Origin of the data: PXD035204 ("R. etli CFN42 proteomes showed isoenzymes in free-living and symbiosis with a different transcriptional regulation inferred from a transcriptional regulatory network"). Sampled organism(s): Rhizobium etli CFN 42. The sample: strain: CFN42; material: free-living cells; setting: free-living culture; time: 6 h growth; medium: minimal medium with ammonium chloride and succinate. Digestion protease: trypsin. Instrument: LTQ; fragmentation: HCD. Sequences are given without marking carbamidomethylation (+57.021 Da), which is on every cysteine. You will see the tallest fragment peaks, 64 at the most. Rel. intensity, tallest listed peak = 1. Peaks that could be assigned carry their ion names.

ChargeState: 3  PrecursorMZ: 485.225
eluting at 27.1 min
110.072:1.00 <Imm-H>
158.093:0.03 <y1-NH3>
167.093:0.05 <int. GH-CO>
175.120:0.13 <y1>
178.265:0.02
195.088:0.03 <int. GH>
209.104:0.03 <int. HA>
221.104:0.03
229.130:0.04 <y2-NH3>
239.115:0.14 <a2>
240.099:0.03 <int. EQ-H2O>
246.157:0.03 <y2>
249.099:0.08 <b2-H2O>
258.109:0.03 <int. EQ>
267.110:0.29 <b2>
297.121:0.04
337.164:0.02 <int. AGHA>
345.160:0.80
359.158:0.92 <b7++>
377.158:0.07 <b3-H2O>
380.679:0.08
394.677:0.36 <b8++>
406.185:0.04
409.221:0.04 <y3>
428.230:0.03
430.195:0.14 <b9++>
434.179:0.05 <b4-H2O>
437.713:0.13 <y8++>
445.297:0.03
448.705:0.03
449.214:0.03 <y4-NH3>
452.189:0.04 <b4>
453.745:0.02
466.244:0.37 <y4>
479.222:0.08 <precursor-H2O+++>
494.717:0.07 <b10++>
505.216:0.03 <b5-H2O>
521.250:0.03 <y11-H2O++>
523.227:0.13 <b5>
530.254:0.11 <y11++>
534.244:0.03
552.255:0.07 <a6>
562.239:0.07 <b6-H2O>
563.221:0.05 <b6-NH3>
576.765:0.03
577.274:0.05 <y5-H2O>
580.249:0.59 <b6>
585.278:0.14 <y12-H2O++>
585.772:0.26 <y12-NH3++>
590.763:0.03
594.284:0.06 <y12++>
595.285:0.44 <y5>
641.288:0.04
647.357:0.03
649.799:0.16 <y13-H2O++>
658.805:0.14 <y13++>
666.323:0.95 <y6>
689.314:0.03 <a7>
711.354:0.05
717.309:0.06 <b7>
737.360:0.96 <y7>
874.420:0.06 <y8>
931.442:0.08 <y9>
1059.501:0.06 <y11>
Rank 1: HEQGAGHAAEGYAR
Confidence in the match: firm, 99%
Runners-up: none found
Elemental formula: C60H88N22O21 | Explained intensity: 87% | Bond coverage: 13 of 13 | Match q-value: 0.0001 | Taxon: Rhizobium etli | Precursor neutral mass: 1452.653 Da | Stretches of unproven order: none